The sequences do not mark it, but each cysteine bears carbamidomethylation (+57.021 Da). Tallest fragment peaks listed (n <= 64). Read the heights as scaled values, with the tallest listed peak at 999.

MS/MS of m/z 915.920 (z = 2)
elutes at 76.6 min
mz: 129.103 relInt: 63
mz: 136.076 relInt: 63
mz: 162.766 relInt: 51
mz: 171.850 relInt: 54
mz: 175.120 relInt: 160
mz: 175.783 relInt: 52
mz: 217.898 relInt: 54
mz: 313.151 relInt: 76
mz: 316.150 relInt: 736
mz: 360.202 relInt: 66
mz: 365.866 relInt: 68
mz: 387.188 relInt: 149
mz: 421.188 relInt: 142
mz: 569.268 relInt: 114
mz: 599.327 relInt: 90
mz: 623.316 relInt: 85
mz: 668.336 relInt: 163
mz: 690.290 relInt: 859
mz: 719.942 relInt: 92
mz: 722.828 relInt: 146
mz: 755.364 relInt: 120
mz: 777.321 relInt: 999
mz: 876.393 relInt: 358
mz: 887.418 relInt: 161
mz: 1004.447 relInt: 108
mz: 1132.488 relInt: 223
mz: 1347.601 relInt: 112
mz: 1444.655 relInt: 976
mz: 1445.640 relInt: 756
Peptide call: SDIAPSQQQVSPGDMDR
Posterior probability: 0.99
Not ruled out: -
Modified residues: none
Molecular formula: C73H119N23O30S
Intensity explained: 72%
Organism: Homo sapiens
Observed mass: 1829.825 Da
Order taken from the database: S1-I3, S6-Q8, P12-D14, M15-D16
Peak labels: y1 175.12; internal PSQ 313.15; b3 316.15; b4 387.19; y3 421.19; internal PSQQQ 569.27; internal PSQQQV 668.34; y6 690.29; y13^2 722.83; y7 777.32; y8 876.39; y9 1004.45; y12 1347.60; y13 1444.66

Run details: The sample was taken from Homo sapiens. The sample: strain: HEK293T; material: cells; method: Q Exactive, data-dependent MS/MS. The digesting enzyme was trypsin. The data were collected using HCD fragmentation.